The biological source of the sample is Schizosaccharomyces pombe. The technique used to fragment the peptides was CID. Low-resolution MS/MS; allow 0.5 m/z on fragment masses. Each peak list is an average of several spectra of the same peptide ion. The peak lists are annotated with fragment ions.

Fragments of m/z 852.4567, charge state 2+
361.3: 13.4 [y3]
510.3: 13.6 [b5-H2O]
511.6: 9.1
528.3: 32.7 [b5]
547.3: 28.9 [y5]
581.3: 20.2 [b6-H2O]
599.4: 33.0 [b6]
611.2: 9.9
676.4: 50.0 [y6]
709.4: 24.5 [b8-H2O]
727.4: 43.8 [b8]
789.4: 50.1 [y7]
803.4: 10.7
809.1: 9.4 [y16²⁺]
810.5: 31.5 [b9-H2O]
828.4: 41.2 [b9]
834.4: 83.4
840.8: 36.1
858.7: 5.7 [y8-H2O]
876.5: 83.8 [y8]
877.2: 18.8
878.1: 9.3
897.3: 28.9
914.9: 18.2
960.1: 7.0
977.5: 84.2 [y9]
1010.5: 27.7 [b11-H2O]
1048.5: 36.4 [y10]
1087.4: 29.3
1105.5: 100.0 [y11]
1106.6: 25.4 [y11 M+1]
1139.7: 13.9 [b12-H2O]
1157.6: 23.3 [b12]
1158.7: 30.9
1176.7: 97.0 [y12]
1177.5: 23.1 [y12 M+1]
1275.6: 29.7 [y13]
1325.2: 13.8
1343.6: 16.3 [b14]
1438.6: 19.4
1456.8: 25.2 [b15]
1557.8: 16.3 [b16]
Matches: {"SDLLVAGATSIEDALTK": 0.99}
Mods: none
Explained intensity: 75%
Organism: Schizosaccharomyces pombe
Order not fixed by the main ion series: D2-L4, D13-A14